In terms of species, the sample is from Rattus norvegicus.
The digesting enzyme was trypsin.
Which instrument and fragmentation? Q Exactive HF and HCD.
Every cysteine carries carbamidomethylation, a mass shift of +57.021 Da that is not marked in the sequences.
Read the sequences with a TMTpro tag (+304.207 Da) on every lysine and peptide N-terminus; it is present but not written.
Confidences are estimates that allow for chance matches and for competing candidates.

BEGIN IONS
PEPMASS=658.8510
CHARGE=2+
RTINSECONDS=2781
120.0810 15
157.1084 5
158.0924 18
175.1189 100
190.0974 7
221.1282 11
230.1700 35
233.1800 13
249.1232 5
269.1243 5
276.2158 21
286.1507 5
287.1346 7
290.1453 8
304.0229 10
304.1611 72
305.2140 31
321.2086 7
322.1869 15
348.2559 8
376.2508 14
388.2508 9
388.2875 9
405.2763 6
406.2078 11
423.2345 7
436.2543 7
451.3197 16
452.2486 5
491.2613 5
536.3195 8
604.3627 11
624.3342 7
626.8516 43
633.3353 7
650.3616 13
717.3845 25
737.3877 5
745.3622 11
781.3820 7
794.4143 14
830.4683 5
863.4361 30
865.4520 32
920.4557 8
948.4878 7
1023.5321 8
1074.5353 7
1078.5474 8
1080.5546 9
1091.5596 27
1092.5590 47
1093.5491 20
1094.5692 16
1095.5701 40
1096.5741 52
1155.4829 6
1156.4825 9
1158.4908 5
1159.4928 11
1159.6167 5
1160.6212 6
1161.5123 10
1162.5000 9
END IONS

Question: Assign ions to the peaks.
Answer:
y_1 +R: 175.1189
y_2 +F: 322.1869
y_3 +T: 423.2345
y_4 +I: 536.3195
y_5 +N: 650.3616
y_6 +S: 737.3877
y_7 +G: 794.4143
y_8 +A: 865.4520
b_1 +M(+15.99): 452.2486
b_5: 781.3820
y_1-H2O: 157.1084
y_1-NH3: 158.0924
y_3-NH3: 406.2078
y_5-NH3: 633.3353
b_5-CH4SO: 717.3845
b_6-CH4SO: 830.4683
p-CH4SO^2: 626.8516
immonium F: 120.0810
intact tag: 305.2140

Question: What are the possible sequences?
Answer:
#1 M(+15.99)AGSNITFR: 99%

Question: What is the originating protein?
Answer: Sulfotransferase 1C1 (Sult1c1, P50237), residues 293 to 301 (shared; other genes: 1).